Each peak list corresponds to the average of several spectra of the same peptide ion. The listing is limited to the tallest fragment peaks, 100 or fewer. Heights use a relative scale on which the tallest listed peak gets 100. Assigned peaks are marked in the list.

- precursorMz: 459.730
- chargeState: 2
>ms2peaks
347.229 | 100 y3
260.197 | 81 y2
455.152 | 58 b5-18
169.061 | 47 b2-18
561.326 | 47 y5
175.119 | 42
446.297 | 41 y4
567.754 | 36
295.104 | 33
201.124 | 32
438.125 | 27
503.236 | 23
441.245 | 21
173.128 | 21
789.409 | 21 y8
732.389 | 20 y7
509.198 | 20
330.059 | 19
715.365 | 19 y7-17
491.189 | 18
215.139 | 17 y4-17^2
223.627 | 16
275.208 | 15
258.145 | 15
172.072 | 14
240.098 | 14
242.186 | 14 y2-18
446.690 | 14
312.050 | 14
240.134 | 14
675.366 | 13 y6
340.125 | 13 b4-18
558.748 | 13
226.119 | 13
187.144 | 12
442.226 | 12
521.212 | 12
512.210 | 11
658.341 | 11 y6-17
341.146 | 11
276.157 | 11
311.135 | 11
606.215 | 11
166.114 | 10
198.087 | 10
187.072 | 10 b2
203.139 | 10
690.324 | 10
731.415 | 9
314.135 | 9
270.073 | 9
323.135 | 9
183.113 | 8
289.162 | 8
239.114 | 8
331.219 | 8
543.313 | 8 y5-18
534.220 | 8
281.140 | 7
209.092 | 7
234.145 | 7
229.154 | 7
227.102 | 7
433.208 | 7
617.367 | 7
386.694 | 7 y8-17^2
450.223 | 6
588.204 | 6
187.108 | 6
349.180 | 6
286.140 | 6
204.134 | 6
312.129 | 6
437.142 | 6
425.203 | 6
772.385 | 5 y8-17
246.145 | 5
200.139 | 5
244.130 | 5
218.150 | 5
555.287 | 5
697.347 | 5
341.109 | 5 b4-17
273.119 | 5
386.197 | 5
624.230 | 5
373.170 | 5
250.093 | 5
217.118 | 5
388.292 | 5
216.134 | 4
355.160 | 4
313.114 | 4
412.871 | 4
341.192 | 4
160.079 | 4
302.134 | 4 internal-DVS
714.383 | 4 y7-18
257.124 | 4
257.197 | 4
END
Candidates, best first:
1. EGGNDVSLK [99%]
Intensity explained: 39%
Protein's organism: Escherichia coli

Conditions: This one is from Escherichia coli. Dissociation method: HCD.